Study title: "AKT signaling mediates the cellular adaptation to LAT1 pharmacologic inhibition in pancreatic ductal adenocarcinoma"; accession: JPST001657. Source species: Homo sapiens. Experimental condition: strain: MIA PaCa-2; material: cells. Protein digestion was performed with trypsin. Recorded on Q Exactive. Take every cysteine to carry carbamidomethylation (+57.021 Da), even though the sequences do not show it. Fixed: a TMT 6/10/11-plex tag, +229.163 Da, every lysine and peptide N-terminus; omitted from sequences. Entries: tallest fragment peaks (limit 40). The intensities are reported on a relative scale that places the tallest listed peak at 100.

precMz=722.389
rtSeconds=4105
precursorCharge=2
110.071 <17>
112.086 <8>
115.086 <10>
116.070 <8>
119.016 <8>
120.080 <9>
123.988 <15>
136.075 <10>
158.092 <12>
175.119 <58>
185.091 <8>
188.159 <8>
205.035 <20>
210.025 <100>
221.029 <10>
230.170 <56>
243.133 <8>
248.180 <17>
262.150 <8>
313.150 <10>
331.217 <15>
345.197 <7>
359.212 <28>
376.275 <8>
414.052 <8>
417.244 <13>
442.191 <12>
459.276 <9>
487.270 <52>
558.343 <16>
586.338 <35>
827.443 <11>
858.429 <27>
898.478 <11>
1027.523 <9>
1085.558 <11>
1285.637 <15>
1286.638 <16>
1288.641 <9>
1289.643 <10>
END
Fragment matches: y1+ +R at 175.119, y3+ +LE at 417.244, y8+ at 858.429, y10+ +QV at 1085.558, b1+ +E at 359.212, b2+ +Q at 487.270, b3+ +V at 586.338, b6+ +PSG at 827.443, b7+ +A at 898.478, b8+ +E at 1027.523, y1-NH3+ at 158.092, a1+ at 331.217, a2+ at 459.276, a3+ at 558.343, internal-PS at 185.091, internal-EL at 243.133, internal-PSGA at 313.150, internal-PSGAE at 442.191, imm(R-NH3) at 112.086, whole tag at 230.170
Proposed sequence: EQVPSGAELER (99%)
Elemental formula: C58[13C]4H103N16[15N]O22
Bonds covered: 7 of 10
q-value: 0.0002
Source protein: LIM domain only protein 7 (LMO7, Q8WWI1)
Position in protein: 1457-1467
Species: Homo sapiens
Observed mass: 1442.763 Da
Residues the ladder does not order: P4-G6, L9-E10